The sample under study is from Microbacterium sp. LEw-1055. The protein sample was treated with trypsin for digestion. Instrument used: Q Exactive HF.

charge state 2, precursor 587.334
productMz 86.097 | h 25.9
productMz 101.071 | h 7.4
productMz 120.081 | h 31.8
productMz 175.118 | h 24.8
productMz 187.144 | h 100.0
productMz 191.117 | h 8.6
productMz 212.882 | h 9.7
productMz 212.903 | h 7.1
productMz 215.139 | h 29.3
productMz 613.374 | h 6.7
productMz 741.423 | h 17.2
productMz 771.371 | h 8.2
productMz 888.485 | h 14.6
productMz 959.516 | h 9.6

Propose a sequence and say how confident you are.
TIAFGAPLVER (confidence 99%)

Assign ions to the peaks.
mz,ion
187.144,a2
120.081,Imm-F
215.139,b2
86.097,Imm-L/I
175.118,y1
741.423,y7
888.485,y8
959.516,y9
613.374,y5

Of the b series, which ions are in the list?
b2.

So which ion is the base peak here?
m/z: 187.144 | Ion: a2 | Description: the first 2 residues (TI), charge 1+, minus CO

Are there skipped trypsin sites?
No site was missed.

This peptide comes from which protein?
DEAD/DEAH box helicase (F6W70_11925, A0AAD3X2T5, Microbacterium maritypicum), residues 415 to 425; it is shared, with other genes numbering 3.